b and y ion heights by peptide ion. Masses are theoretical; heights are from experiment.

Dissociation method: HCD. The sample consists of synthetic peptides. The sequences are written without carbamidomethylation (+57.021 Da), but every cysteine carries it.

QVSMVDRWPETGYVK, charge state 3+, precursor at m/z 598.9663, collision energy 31
m/z 147.113 I 49 ion y1
m/z 228.134 I 12 ion b2
m/z 246.181 I 16 ion y2
m/z 315.166 I 2 ion b3
m/z 397.208 I 11 ion y7++
m/z 409.245 I 2 ion y3
m/z 466.266 I 3 ion y4
m/z 567.314 I 14 ion y5
m/z 568.298 I 19 ion y9++
m/z 625.812 I 38 ion y10++
m/z 675.346 I 67 ion y11++
m/z 696.356 I 4 ion y6
m/z 740.866 I 21 ion y12++
m/z 775.359 I 9 ion b13++
m/z 784.382 I 100 ion y13++
m/z 793.409 I 19 ion y7
m/z 816.403 I 5 ion b7
m/z 824.893 I 3 ion b14++
m/z 833.917 I 7 ion y14++
m/z 979.488 I 4 ion y8

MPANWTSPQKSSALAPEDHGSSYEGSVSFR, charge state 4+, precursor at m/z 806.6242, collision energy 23
m/z 175.119 I 5 ion y1
m/z 229.101 I 11 ion b2
m/z 300.138 I 16 ion b3
m/z 409.219 I 4 ion y3
m/z 414.181 I 11 ion b4
m/z 508.288 I 2 ion y4
m/z 551.909 I 2 ion y15+++
m/z 571.277 I 3 ion b10++
m/z 595.320 I 4 ion y5
m/z 600.260 I 12 ion b5
m/z 614.793 I 7 ion b11++
m/z 652.341 I 16 ion y6
m/z 656.799 I 18 ion y12++
m/z 658.309 I 10 ion b12++
m/z 683.655 I 8 ion b19+++
m/z 693.827 I 5 ion b13++
m/z 701.308 I 9 ion b6
m/z 702.662 I 7 ion b20+++
m/z 714.313 I 13 ion y13++
m/z 731.672 I 6 ion b21+++
m/z 737.682 I 11 ion y21+++
m/z 750.369 I 10 ion b14++
m/z 760.683 I 4 ion b22+++
m/z 778.834 I 3 ion y14++
m/z 780.368 I 1 ion y22+++
m/z 781.384 I 13 ion y7
m/z 785.888 I 7 ion b15++
m/z 788.340 I 13 ion b7
m/z 812.719 I 21 ion y23+++
m/z 815.038 I 3 ion b23+++
m/z 827.361 I 100 ion y15++
m/z 841.730 I 17 ion y24+++
m/z 858.052 I 3 ion b24+++
m/z 862.879 I 50 ion y16++
m/z 875.412 I 26 ion y25+++
m/z 898.935 I 3 ion b17++
m/z 919.421 I 41 ion y17++
m/z 937.439 I 19 ion y26+++
m/z 944.447 I 7 ion y8
m/z 954.940 I 18 ion y18++
m/z 956.449 I 7 ion b18++
m/z 975.453 I 29 ion y27+++
m/z 998.456 I 32 ion y19++
m/z 999.132 I 39 ion y28+++
m/z 1013.451 I 17 ion b9
m/z 1024.978 I 2 ion b19++
m/z 1031.479 I 60 ion y9
m/z 1031.483 I 60 ion y29+++
m/z 1041.972 I 49 ion y20++
m/z 1106.019 I 8 ion y21++
m/z 1118.511 I 9 ion y10
m/z 1141.546 I 4 ion b10
m/z 1175.533 I 18 ion y11
m/z 1218.575 I 4 ion y23++
m/z 1262.091 I 4 ion y24++
m/z 1312.592 I 6 ion y12
m/z 1312.615 I 6 ion y25++
m/z 1427.619 I 2 ion y13
m/z 1653.714 I 5 ion y15

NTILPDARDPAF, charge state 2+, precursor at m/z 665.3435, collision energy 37
m/z 166.086 I 6 ion y1
m/z 216.098 I 69 ion b2
m/z 237.123 I 1 ion y2
m/z 329.182 I 39 ion b3
m/z 334.176 I 9 ion y3
m/z 442.266 I 2 ion b4
m/z 444.714 I 10 ion y8++
m/z 449.203 I 3 ion y4
m/z 501.256 I 1 ion y9++
m/z 605.304 I 3 ion y5
m/z 676.341 I 100 ion y6
m/z 791.368 I 9 ion y7
m/z 888.421 I 87 ion y8
m/z 996.511 I 1 ion b9
m/z 1001.505 I 29 ion y9
m/z 1114.589 I 10 ion y10

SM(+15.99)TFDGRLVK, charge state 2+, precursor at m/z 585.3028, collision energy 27
m/z 147.113 I 38 ion y1
m/z 235.075 I 48 ion b2
m/z 246.181 I 10 ion y2
m/z 336.122 I 22 ion b3
m/z 359.265 I 3 ion y3
m/z 406.174 I 5 ion b7++
m/z 462.716 I 12 ion b8++
m/z 468.269 I 26 ion y8++
m/z 483.191 I 2 ion b4
m/z 512.250 I 7 ion b9++
m/z 515.366 I 2 ion y4
m/z 541.787 I 15 ion y9++
m/z 572.388 I 40 ion y5
m/z 598.218 I 9 ion b5
m/z 687.415 I 35 ion y6
m/z 811.340 I 5 ion b7
m/z 834.483 I 44 ion y7
m/z 924.424 I 16 ion b8
m/z 935.531 I 100 ion y8
m/z 1023.493 I 37 ion b9

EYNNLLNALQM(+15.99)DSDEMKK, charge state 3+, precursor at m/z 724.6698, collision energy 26
m/z 147.113 I 4 ion y1
m/z 275.208 I 1 ion y2
m/z 293.113 I 7 ion b2
m/z 407.156 I 2 ion b3
m/z 500.210 I 5 ion y8++
m/z 521.199 I 2 ion b4
m/z 564.239 I 5 ion y9++
m/z 620.781 I 9 ion y10++
m/z 634.283 I 6 ion b5
m/z 656.300 I 16 ion y11++
m/z 713.321 I 86 ion y12++
m/z 747.367 I 1 ion b6
m/z 769.863 I 100 ion y13++
m/z 826.405 I 28 ion y14++
m/z 883.427 I 23 ion y15++
m/z 932.447 I 8 ion b8
m/z 940.448 I 35 ion y16++
m/z 999.412 I 10 ion y8
m/z 1021.980 I 1 ion y17++
m/z 1127.471 I 7 ion y9
m/z 1240.555 I 2 ion y10
m/z 1311.592 I 1 ion y11
m/z 1425.635 I 1 ion y12

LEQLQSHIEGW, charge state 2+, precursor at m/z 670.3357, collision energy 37
m/z 205.097 I 100 ion y1
m/z 243.134 I 60 ion b2
m/z 262.119 I 44 ion y2
m/z 371.193 I 46 ion b3
m/z 549.272 I 21 ion y9++
m/z 641.304 I 22 ion y5
m/z 699.367 I 6 ion b6
m/z 728.336 I 20 ion y6
m/z 836.426 I 20 ion b7
m/z 856.395 I 14 ion y7
m/z 949.510 I 8 ion b8
m/z 969.479 I 20 ion y8

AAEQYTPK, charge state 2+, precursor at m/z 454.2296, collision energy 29
m/z 143.081 I 69 ion b2
m/z 147.113 I 22 ion y1
m/z 244.166 I 92 ion y2
m/z 272.124 I 10 ion b3
m/z 345.213 I 29 ion y3
m/z 383.193 I 3 ion y6++
m/z 418.711 I 27 ion y7++
m/z 508.277 I 31 ion y4
m/z 636.335 I 47 ion y5
m/z 765.378 I 100 ion y6
m/z 836.415 I 29 ion y7

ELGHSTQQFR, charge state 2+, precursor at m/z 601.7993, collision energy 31
m/z 175.119 I 15 ion y1
m/z 243.134 I 7 ion b2
m/z 437.214 I 14 ion b4
m/z 450.246 I 10 ion y3
m/z 452.225 I 47 ion y7++
m/z 480.736 I 43 ion y8++
m/z 537.278 I 22 ion y9++
m/z 578.305 I 14 ion y4
m/z 679.352 I 33 ion y5
m/z 766.384 I 100 ion y6
m/z 903.443 I 15 ion y7
m/z 960.465 I 30 ion y8

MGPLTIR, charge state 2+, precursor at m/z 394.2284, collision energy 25
m/z 175.119 I 4 ion y1
m/z 189.069 I 9 ion b2
m/z 286.122 I 4 ion b3
m/z 288.203 I 3 ion y2
m/z 300.197 I 100 ion y5++
m/z 328.708 I 15 ion y6++
m/z 389.251 I 25 ion y3
m/z 502.335 I 17 ion y4
m/z 599.388 I 29 ion y5
m/z 656.409 I 64 ion y6

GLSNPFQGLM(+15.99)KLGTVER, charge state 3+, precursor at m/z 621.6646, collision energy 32
m/z 171.113 I 27 ion b2
m/z 175.119 I 9 ion y1
m/z 258.145 I 9 ion b3
m/z 304.162 I 3 ion y2
m/z 372.188 I 2 ion b4
m/z 401.743 I 3 ion y7++
m/z 403.230 I 2 ion y3
m/z 469.241 I 1 ion b5
m/z 475.260 I 4 ion y8++
m/z 504.278 I 5 ion y4
m/z 531.802 I 1 ion y9++
m/z 560.313 I 16 ion y10++
m/z 561.299 I 33 ion y5
m/z 595.305 I 1 ion b11++
m/z 624.342 I 13 ion y11++
m/z 651.847 I 1 ion b12++
m/z 674.383 I 15 ion y6
m/z 680.358 I 2 ion b13++
m/z 697.877 I 17 ion y12++
m/z 744.367 I 1 ion b7
m/z 746.403 I 100 ion y13++
m/z 801.389 I 1 ion b8
m/z 802.478 I 7 ion y7
m/z 803.424 I 10 ion y14++
m/z 846.941 I 24 ion y15++
m/z 903.483 I 1 ion y16++
m/z 914.473 I 1 ion b9
m/z 949.514 I 4 ion y8
m/z 1062.598 I 1 ion y9
m/z 1119.619 I 7 ion y10
m/z 1247.678 I 3 ion y11
m/z 1394.746 I 1 ion y12

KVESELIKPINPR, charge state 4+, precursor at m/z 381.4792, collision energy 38
m/z 136.589 I 6 ion y2++
m/z 175.119 I 29 ion y1
m/z 228.171 I 6 ion b2
m/z 272.172 I 45 ion y2
m/z 298.679 I 7 ion y5++
m/z 357.213 I 8 ion b3
m/z 362.727 I 7 ion y6++
m/z 386.215 I 15 ion y3
m/z 444.245 I 6 ion b4
m/z 499.299 I 11 ion y4
m/z 512.805 I 1 ion b9++
m/z 573.288 I 8 ion b5
m/z 596.352 I 100 ion y5
m/z 686.372 I 4 ion b6
m/z 724.446 I 11 ion y6
m/z 799.456 I 2 ion b7
m/z 837.531 I 1 ion y7

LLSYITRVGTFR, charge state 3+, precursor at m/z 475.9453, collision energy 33
m/z 175.119 I 6 ion y1
m/z 227.175 I 5 ion b2
m/z 314.207 I 1 ion b3
m/z 322.187 I 1 ion y2
m/z 368.217 I 1 ion y6++
m/z 418.741 I 2 ion y7++
m/z 423.235 I 1 ion y3
m/z 475.283 I 6 ion y8++
m/z 480.257 I 2 ion y4
m/z 556.814 I 8 ion y9++
m/z 579.325 I 3 ion y5
m/z 600.330 I 100 ion y10++
m/z 656.872 I 24 ion y11++
m/z 836.474 I 1 ion y7